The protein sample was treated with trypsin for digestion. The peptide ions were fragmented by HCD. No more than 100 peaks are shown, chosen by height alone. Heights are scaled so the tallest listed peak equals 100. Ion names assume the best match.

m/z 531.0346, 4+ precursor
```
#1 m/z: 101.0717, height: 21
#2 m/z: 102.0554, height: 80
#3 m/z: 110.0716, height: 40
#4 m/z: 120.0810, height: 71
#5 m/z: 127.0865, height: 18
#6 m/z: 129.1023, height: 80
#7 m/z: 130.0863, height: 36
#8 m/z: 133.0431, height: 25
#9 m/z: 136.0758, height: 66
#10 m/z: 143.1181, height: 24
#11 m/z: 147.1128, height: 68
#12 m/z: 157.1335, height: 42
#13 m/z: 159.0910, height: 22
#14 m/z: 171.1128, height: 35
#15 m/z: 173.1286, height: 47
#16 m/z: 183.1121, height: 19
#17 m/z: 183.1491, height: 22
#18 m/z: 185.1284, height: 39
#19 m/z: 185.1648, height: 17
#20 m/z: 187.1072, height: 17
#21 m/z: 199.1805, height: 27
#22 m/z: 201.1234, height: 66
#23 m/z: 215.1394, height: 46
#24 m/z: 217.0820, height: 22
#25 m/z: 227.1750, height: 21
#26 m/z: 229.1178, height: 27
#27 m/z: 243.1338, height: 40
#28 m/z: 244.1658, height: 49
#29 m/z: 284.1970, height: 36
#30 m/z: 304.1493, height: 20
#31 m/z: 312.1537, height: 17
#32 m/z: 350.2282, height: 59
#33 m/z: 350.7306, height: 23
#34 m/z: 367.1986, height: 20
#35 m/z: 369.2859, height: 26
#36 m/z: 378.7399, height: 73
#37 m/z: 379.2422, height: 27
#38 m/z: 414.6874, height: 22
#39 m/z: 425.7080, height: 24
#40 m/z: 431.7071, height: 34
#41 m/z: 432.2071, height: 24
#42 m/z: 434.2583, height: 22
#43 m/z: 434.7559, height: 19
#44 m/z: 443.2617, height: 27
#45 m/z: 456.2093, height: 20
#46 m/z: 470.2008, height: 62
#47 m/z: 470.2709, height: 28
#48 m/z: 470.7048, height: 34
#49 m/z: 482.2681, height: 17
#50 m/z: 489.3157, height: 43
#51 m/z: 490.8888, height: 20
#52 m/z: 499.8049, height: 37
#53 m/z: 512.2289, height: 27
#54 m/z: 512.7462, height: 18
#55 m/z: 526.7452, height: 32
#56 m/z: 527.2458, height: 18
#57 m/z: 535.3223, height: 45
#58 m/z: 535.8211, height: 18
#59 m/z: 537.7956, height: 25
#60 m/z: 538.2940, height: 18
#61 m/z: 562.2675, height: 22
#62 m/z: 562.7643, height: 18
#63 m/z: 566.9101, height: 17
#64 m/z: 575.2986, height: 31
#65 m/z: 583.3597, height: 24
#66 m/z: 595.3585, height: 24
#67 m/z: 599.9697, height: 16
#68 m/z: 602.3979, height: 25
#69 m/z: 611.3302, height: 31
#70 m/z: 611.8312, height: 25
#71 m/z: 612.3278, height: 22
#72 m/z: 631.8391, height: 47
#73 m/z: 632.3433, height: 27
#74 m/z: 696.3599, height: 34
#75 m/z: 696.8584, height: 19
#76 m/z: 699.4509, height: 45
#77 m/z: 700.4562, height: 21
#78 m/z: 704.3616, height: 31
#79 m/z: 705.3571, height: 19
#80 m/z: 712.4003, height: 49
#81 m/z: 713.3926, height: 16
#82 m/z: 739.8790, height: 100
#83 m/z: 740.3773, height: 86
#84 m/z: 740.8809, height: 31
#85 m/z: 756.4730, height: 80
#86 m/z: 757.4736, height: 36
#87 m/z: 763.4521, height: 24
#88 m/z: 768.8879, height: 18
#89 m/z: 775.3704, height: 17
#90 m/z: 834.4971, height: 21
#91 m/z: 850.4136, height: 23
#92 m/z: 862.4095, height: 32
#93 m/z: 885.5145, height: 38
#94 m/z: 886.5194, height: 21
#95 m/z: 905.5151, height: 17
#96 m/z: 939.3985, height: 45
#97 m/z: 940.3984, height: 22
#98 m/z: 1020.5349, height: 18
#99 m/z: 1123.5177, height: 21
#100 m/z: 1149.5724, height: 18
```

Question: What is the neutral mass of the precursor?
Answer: The value is 2120.109 Da, the product of (m/z − 1.00728) and 4.

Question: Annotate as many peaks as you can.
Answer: imm. Q = 101.0717, imm. E = 102.0554, imm. H = 110.0716, y1-H2O+ = 129.1023, y1-NH3+ = 130.0863, a1+ = 133.0431, y1+ = 147.1128, y6++ = 350.2282, y6++ isotope = 350.7306, y7++ = 378.7399, y7++ isotope = 379.2422, y8-H2O++ = 434.2583, y8-H2O++ isotope = 434.7559, y8++ = 443.2617, b8++ = 470.2008, b8++ isotope = 470.7048, y4+ = 489.3157, y9++ = 499.8049, b4+ = 512.2289, b9++ = 526.7452, b9++ isotope = 527.2458, y10++ = 535.3223, y10++ isotope = 535.8211, b10++ = 562.2675, b10++ isotope = 562.7643, y5+ = 602.3979, y6+ = 699.4509, y6+ isotope = 700.4562, y7+ = 756.4730, y7+ isotope = 757.4736, y8+ = 885.5145, y8+ isotope = 886.5194, b8+ = 939.3985, b8+ isotope = 940.3984, b10+ = 1123.5177

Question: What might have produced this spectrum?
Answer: C(cam)TLHPSDQLALEGPLSRVK, near certain, 99%

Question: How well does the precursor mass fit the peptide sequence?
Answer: Calculation gives m/z 531.0335, hence an error of +2.1 ppm.

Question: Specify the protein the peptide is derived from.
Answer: LLGL scribble cell polarity complex component 2 (LLGL2, Q6P1M3), residues 626 to 644.

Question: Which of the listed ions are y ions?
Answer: y1, y4, y5, y6, y7, y8, y9 and y10.